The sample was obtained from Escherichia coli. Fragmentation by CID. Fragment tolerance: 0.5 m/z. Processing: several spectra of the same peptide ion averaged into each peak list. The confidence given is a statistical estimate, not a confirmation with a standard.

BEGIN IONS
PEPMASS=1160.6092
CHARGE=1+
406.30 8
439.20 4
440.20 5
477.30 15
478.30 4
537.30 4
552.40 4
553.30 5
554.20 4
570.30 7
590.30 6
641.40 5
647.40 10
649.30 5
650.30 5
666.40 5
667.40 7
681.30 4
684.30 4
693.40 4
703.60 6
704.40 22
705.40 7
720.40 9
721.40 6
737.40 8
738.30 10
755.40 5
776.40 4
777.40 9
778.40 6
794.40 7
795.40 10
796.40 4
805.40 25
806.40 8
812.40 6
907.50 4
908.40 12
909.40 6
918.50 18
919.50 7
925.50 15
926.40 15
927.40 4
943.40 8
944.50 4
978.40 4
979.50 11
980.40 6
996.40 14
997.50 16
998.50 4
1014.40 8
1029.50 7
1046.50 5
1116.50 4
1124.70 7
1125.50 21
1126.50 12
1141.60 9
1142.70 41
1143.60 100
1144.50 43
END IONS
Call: NQLTGGLAGMAK - secure
Chemical formula: C48H85N15O16S
Calculated monoisotopic mass: 1159.6019 Da
Cleavages seen: 7 of 11
From protein: Dihydrolipoyl dehydrogenase (lpdA, P0A9P0)
Species: Escherichia coli
Order not fixed by the main ion series: N1-Q2, G6-L7, A8-M10
Assigned peaks:
y5: 477.30
y7: 647.40
y8: 704.40
y9: 805.40
y10: 918.50
b10: 943.40
b11: 1014.40
b6-H2O: 553.30
b7-H2O: 666.40
b8-H2O: 737.40
b9-H2O: 794.40
b10-H2O: 925.50
b11-H2O: 996.40
precursor-H2O: 1142.70
precursor-NH3: 1143.60
y5 isotope: 478.30
y8 isotope: 705.40
y9 isotope: 806.40
y10 isotope: 919.50
b10 isotope: 944.50